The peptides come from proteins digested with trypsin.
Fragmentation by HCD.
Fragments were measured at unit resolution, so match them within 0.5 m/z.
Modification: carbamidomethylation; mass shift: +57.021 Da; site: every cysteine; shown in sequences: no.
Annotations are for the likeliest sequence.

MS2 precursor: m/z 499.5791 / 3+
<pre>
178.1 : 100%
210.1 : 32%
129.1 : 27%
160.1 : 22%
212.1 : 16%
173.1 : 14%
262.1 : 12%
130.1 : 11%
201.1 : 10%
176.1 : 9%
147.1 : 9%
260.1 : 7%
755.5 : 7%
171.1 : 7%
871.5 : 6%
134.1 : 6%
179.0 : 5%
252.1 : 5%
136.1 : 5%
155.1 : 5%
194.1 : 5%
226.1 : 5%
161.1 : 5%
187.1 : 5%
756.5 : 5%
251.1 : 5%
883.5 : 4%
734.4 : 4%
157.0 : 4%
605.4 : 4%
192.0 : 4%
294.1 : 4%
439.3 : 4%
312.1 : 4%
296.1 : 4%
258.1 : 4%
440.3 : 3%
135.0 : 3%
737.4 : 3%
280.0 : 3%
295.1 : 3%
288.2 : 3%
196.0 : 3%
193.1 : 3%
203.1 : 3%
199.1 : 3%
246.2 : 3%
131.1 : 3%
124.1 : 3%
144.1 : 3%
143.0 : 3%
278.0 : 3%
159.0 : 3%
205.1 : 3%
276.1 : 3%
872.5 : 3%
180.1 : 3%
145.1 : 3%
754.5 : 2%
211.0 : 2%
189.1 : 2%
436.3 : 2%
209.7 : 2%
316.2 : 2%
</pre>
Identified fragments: 147.1 [y1 +K] | 734.4 [y6] | 871.5 [y7 +H] | 436.3 [y7(2+)] | 201.1 [b2 +AE] | 288.2 [b3 +S] | 129.1 [y1-H2O] | 173.1 [a2] | 872.5 [y7 iso1]
Candidate: AESPQLHEEESLK
How sure: 90%
Close rivals: none
Modifications: none; Formula: C63H101N17O25; Bond coverage: 5 of 12; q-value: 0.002; Observed mass: 1495.715 Da; Specificity: one end was not made by the enzyme; Stretches of unproven order: A1-E2, P4-L6, E8-L12